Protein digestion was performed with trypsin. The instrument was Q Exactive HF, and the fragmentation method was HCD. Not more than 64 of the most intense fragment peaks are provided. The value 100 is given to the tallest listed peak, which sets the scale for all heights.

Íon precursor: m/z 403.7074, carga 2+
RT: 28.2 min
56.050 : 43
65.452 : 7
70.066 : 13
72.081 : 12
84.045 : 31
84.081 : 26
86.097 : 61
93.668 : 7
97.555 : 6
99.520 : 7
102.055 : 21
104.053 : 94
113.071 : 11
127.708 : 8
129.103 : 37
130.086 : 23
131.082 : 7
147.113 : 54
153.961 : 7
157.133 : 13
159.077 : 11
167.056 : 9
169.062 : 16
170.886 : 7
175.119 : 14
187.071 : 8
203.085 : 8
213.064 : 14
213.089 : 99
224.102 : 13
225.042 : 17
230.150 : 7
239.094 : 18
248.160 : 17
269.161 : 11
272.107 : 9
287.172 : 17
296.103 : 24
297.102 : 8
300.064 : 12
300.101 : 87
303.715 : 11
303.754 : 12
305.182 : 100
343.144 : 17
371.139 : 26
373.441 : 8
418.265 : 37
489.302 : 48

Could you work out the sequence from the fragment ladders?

Neutral precursor mass: 805.400 Da, from m/z 403.7074 at charge 2+.

y series, reading in from the C-terminus, initial value water plus a proton (19.018):
y1 147.113: +128.095 = K
y2 248.160: +101.047 = T
y3 305.182: +57.022 = G
y4 418.265: +113.083 = L/I
y5 489.302: +71.037 = A
From the last y ion to the whole peptide (MH+): 317.11 = a gap that fits M + W (order open)

What the steps support is (317.11 Da)ALGTK; they leave the rest open. Leu and Ile weigh the same, so both are written L.

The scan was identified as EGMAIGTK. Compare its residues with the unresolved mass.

317.11: EGM, 317.105 by calculation
Calculated mass 805.400 Da; observed 805.400 Da.

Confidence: 99%
Assigned peaks:
84.045	imm. E-H2O
84.081	imm. K-NH3
86.097	imm. L/I
102.055	a1
104.053	imm. M
129.103	y1-H2O
130.086	y1-NH3
147.113	y1
159.077	a2
169.062	b2-H2O
187.071	b2
203.085	internal MA
230.150	y2-H2O
248.160	y2
287.172	y3-H2O
300.101	b3-H2O
305.182	y3
371.139	b4-H2O
418.265	y4
489.302	y5